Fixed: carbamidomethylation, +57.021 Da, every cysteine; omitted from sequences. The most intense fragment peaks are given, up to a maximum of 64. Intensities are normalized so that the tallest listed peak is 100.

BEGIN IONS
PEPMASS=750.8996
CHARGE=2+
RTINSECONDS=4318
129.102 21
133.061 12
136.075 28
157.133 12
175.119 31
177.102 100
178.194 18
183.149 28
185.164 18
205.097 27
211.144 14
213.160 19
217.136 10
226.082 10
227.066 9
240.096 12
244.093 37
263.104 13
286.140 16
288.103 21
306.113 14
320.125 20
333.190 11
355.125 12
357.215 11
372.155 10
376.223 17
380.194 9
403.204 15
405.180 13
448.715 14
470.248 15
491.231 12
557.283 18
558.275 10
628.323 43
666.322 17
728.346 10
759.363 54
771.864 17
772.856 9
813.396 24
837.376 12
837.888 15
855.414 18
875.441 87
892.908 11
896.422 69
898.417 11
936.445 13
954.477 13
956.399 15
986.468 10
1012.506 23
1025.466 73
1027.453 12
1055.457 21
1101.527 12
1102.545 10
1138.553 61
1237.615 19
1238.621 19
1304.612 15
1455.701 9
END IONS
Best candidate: LVYIHPFIDGNGR, probability 99%
PTMs: none
Molecular formula: C70H105N19O18
Calculated monoisotopic mass: 1499.7885 Da
Precursor mass error: -2.6 ppm
Matched intensity: 17%
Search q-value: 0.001
From protein: Protein adenylyltransferase FICD (FICD, Q9BVA6)
Position in protein: 359-371
Organism: Homo sapiens
Measured neutral mass: 1499.785 Da
Interpreted peaks:
136.075	imm(Y)
175.119	y1
185.164	a2
213.160	b2
376.223	b3
403.204	y4
875.441	y8
1012.506	y9
Likely co-fragmented peptide: GFDQQMSSMVIEHMASHGTR (3+), giving b2 205.097, b3 320.125, y3 333.190, y4 470.248, y5 557.283, y7 759.363, y8 896.422, y11 1237.615

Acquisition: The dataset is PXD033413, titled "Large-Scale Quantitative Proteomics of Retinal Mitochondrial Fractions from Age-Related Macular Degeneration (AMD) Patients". Sample organism: Homo sapiens. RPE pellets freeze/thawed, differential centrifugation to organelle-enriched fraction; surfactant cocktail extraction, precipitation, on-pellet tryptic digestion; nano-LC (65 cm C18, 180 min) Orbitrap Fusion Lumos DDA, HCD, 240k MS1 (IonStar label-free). Experimental condition: material: retinal pigment epithelium, organelle-enriched fraction; clinical group: early AMD (Minnesota Grading System stage 2). The digesting enzyme was trypsin. What were the spectra measured on? Orbitrap Fusion Lumos.